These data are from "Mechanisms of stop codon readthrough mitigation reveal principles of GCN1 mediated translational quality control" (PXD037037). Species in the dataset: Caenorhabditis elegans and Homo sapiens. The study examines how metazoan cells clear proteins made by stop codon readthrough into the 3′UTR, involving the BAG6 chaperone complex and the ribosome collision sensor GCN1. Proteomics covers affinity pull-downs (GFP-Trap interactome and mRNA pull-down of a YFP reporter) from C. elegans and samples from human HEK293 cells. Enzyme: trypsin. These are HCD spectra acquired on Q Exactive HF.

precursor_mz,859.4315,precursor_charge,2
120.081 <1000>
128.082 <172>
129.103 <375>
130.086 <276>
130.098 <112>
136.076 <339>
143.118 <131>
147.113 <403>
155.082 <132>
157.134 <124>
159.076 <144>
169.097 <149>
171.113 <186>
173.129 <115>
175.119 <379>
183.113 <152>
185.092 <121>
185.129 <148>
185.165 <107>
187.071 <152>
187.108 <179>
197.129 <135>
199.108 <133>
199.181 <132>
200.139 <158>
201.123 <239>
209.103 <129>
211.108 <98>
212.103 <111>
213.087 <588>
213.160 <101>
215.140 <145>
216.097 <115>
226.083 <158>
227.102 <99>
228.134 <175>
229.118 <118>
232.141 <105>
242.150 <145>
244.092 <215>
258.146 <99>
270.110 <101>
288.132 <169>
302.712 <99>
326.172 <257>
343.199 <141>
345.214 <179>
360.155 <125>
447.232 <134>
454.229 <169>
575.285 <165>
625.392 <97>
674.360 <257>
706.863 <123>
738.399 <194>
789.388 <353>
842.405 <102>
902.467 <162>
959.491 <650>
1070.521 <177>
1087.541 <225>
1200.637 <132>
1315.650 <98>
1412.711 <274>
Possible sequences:
  ASFPDLQGIDVQGNTR, probability 99%
Formula: C73H116N22O26
Theoretical neutral mass: 1716.8431 Da
Error: +3.1 ppm
Bonds covered: 12 of 15
Protein match: ELRR (Extracellular Leucine-Rich Repeat) ONly (lron-10, Q9XX25)
Species: Caenorhabditis elegans
Order not fixed by the main ion series: A1-S2, G13-T15
Ion assignments: y1 at 175.119, y4 at 447.232, y5 at 575.285, y6 at 674.360, y7 at 789.388, y8 at 902.467, y9 at 959.491, y10 at 1087.541, y11 at 1200.637, y12 at 1315.650, y13 at 1412.711, y13(2+) at 706.863, b2 at 159.076, y10-17 at 1070.521, b3-18 at 288.132, int. PDL at 326.172, int. FPD at 360.155, int. PDLQ at 454.229, Imm-F at 120.081